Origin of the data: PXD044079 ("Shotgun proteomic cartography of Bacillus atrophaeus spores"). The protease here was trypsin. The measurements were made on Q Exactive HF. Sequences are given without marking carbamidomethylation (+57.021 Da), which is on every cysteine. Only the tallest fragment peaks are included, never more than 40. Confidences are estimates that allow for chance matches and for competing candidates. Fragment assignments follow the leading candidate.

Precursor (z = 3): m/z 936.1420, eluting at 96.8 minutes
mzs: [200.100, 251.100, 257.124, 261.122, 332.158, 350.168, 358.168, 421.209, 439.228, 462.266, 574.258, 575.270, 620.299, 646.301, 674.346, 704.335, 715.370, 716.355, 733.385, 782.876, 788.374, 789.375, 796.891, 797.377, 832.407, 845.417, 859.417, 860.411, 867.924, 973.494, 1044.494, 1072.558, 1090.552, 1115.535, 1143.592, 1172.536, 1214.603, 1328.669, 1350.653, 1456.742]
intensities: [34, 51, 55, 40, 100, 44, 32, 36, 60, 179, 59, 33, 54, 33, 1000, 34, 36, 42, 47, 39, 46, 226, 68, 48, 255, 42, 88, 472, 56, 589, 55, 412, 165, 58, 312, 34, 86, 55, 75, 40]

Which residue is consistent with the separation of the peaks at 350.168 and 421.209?
Between the peaks lies a gap of 71.041, matching alanine (A), for which the residue mass is 71.037.

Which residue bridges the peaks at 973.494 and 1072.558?
For a gap of 99.064, the match is valine (V), with residue mass 99.068.

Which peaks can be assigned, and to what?
462.266 (y4+), 674.346 (y6+), 789.375 (y7+), 860.411 (y8+), 973.494 (y9+), 1072.558 (y10+), 1143.592 (y11+), 1328.669 (y13+), 1456.742 (y15+), 251.100 (b2+), 350.168 (b3+), 421.209 (b4+), 620.299 (b6+), 733.385 (b7+), 1090.552 (b10+), 1350.653 (b12+), 796.891 (b15++), 832.407 (b16++), 867.924 (b17++), 332.158 (b3-H2O+), 715.370 (b7-H2O+), 716.355 (b7-NH3+), 788.374 (b15-NH3++), 859.417 (b17-NH3++), 1214.603 (b24-H2O++), 257.124 (internal-ANA), 261.122 (internal-PY), 574.258 (internal-PYGANA)

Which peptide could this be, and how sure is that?
YSVAQALKNDPYGANAAVIADPDTVSR, probability 0.99

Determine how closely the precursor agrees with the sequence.
Calculation gives m/z 936.1384, hence an error of +3.9 ppm.

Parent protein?
Lipoprotein (BATR1942_05175, A0ABN3Z962), residues 105 to 131.